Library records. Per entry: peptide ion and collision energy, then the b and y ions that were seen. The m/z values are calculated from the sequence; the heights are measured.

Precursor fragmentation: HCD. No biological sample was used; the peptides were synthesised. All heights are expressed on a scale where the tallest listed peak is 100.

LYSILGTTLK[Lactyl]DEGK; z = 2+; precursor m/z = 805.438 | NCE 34
147.113	14	y1
204.134	8	y2
277.155	53	b2
333.177	11	y3
364.187	54	b3
448.204	28	y4
477.271	9	b4
648.320	34	y5
761.404	18	y6
862.452	18	y7
963.499	21	y8
1020.521	100	y9
1133.605	62	y10
1246.689	12	y11
1333.721	26	y12

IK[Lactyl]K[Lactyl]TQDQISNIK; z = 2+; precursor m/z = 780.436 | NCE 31
147.113	21	y1
260.197	13	y2
314.207	100	b2
374.240	17	y3
429.732	1	b6 2+
461.272	59	y4
493.761	3	b7 2+
514.324	47	b3
523.777	1	y9 2+
550.303	1	b8 2+
574.356	17	y5
593.819	1	b9 2+
615.371	11	b4
623.836	5	y10 2+
650.841	2	b10 2+
702.414	17	y6
707.383	1	b11 2+
723.894	25	y11 2+
743.430	2	b5
817.441	31	y7
858.457	4	b6
945.500	28	y8
986.515	7	b7
1046.548	94	y9
1099.599	3	b8
1246.664	93	y10
1300.674	1	b10
1446.780	4	y11

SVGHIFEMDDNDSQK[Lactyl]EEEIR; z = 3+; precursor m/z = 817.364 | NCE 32
175.119	63	y1
187.108	8	b2
244.129	18	b3
288.203	100	y2
381.188	8	b4
417.246	13	y3
438.227	7	y6 2+
494.272	8	b5
502.256	6	y7 2+
546.288	21	y4
660.307	4	y10 2+
675.331	46	y5
770.383	8	b7
875.447	12	y6
905.376	2	y14 2+
1003.505	18	y7
1016.451	5	b9
1090.537	4	y8
1131.478	1	b10
1245.521	1	b11
1319.607	3	y10
1447.579	1	b13

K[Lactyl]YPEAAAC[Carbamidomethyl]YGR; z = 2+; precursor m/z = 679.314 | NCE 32
175.119	100	y1
232.140	25	y2
364.187	80	b2
395.204	13	y3
402.200	17	b7 2+
461.239	13	b3
590.282	7	b4
732.356	5	b6
963.424	12	b8
994.441	2	y9
1157.504	2	y10
1183.509	5	b10

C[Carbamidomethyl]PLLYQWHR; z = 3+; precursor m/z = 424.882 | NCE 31
156.593	5	y2 2+
175.119	84	y1
249.632	8	y3 2+
258.091	8	b2
312.178	65	y2
313.662	9	y4 2+
371.175	58	b3
395.193	59	y5 2+
451.735	21	y6 2+
484.259	38	b4
498.257	100	y3
508.277	15	y7 2+
549.763	1	b8 2+
556.804	22	y8 2+
626.316	51	y4
647.322	6	b5
775.381	2	b6
789.379	52	y5
902.463	30	y6
1015.547	2	y7

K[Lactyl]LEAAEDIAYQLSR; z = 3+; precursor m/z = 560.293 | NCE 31
175.119	22	y1
252.150	2	y4 2+
257.647	1	b4 2+
262.151	24	y2
293.166	1	b5 2+
314.207	24	b2
333.682	8	y5 2+
357.687	2	b6 2+
375.235	42	y3
415.201	1	b7 2+
425.743	1	y7 2+
443.250	28	b3
471.743	4	b8 2+
503.294	51	y4
507.261	4	b9 2+
514.287	19	b4
585.324	27	b5
588.793	1	b10 2+
666.357	100	y5
709.364	1	b12 2+
714.367	15	b6
737.394	88	y6
752.880	1	b13 2+
829.394	68	b7
850.478	6	y7
942.478	4	b8
965.505	3	y8
1013.515	4	b9
1165.585	1	y10
1176.578	1	b10
1304.637	1	b11

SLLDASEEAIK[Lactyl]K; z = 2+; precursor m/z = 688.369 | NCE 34
147.113	31	y1
201.123	100	b2
314.207	22	b3
347.229	88	y2
429.234	8	b4
460.313	22	y3
531.350	25	y4
660.393	19	y5
789.435	18	y6
876.467	41	y7
916.426	4	b9
947.504	38	y8
1062.531	66	y9
1175.615	31	y10

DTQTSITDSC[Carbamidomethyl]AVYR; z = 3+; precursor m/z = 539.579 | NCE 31
175.119	76	y1
217.082	35	b2
219.129	1	y3 2+
334.663	5	y5 2+
338.182	43	y2
345.140	10	b3
378.179	6	y6 2+
437.251	47	y3
446.188	16	b4
486.216	4	y8 2+
508.288	100	y4
586.274	2	y10 2+
646.304	2	b6
668.318	44	y5
747.352	6	b7
755.350	54	y6
862.379	2	b8
870.377	30	y7
971.425	22	y8
1084.509	1	y9
1171.541	1	y10

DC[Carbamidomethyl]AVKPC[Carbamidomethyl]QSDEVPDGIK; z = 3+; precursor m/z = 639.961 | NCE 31
147.113	38	y1
260.197	6	y2
265.153	3	y5 2+
276.065	73	b2
317.218	29	y3
347.102	43	b3
379.208	1	y7 2+
416.178	6	b7 2+
432.245	4	y4
446.170	8	b4
480.207	3	b8 2+
523.723	5	b9 2+
529.298	100	y5
574.265	14	b5
581.237	4	b10 2+
628.366	23	y6
671.318	4	b6
672.809	48	y12 2+
736.856	54	y13 2+
757.409	11	y7
786.390	21	y14 2+
821.909	36	y15 2+
829.843	1	b15 2+
831.349	4	b7
872.436	24	y8
959.468	36	y9
1046.439	2	b9
1087.527	9	y10
1161.466	1	b10
1247.557	2	y11
1290.509	5	b11
1344.610	50	y12
1658.678	1	b15

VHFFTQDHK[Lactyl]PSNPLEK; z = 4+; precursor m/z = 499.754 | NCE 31
119.071	2	b2 2+
147.113	78	y1
237.135	86	b2
243.650	33	y4 2+
276.155	18	y2
380.692	7	b6 2+
384.203	25	b3
389.239	23	y3
392.714	1	y7 2+
466.226	5	b11 3+
486.292	100	y4
489.248	5	y12 3+
506.735	7	b8 2+
531.271	12	b4
600.335	6	y5
606.793	40	b9 2+
617.300	1	b15 3+
632.319	10	b5
655.320	8	b10 2+
682.844	2	y11 2+
698.836	3	b11 2+
733.368	4	y12 2+
755.857	3	b12 2+
760.378	33	b6
875.405	4	b7
1012.464	2	b8
1212.580	5	b9